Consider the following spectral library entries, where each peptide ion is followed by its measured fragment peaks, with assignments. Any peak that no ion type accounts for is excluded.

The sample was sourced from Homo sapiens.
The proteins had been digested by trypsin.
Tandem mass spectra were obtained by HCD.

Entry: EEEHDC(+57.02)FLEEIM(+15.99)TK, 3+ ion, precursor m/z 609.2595
129.103 100 y1-H2O+
130.087 19 y1-NH3+
147.113 27 y1+
215.140 17 internal LE-CO
241.083 20 b2-H2O+
243.133 22 internal LE
248.161 26 y2+
263.104 20 b4++
331.199 18 y3-CH4SO+
395.196 42 y3+
444.282 20 y4-CH4SO+
508.280 42 y4+
573.328 24 y5-CH4SO+
622.212 34 b5-H2O+
637.322 47 y5+
702.367 54 y6-CH4SO+
748.357 32 y6-H2O+
766.367 92 y6+
782.242 82 b6-H2O+
800.253 39 b6+
815.452 21 y7-CH4SO+
929.308 40 b7-H2O+
947.323 45 b7+
Match probability: 0.99

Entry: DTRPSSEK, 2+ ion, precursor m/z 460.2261
70.066 8 immonium P
84.045 7 immonium E-H2O
84.082 54 immonium K-NH3
102.056 15 immonium E
112.087 4 immonium R-NH3
129.103 46 y1-H2O+
130.087 36 y1-NH3+
147.113 48 y1+
189.086 5 a2+
217.081 5 b2+
258.145 9 y2-H2O+
276.154 6 y2+
373.185 8 b3+
393.708 6 y7-H2O++
402.715 100 y7++
451.226 9 parent-H2O++
451.718 7 parent-NH3++
529.268 4 y5-H2O+
547.276 10 y5+
557.265 4 b5+
626.283 4 b6-H2O+
644.301 7 b6+
745.351 9 a7+
773.343 19 b7+
Match probability: 0.98